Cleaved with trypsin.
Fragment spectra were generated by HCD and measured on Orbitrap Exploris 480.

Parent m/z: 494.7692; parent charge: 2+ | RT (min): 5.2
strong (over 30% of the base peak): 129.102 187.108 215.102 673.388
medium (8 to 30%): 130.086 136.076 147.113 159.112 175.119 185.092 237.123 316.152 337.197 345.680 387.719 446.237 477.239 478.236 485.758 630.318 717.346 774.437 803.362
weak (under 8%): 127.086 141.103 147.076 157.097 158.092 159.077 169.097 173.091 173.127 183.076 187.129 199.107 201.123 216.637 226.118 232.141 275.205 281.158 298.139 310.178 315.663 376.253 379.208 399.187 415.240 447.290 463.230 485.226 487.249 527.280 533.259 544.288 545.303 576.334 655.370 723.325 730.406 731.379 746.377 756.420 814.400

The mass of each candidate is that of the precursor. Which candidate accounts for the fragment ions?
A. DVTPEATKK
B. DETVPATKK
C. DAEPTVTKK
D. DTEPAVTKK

Option A.

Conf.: confident
Peak identities: 147.11 = y(1); 275.21 = y(2); 376.25 = y(3); 447.29 = y(4); 576.33 = y(5); 673.39 = y(6); 337.20 = y(6)^2+; 774.44 = y(7); 387.72 = y(7)^2+; 215.10 = b(2); 316.15 = b(3); 129.10 = y(1)-H2O; 130.09 = y(1)-NH3; 655.37 = y(6)-H2O; 756.42 = y(7)-H2O; 379.21 = y(7)-NH3^2+; 298.14 = b(3)-H2O; 187.11 = a(2); 485.76 = precursor-H2O^2+; 173.09 = int(AT); 173.13 = int(VT-CO); 199.11 = int(TP); 201.12 = int(VT); 399.19 = int(TPEA); 527.28 = int(PEATK)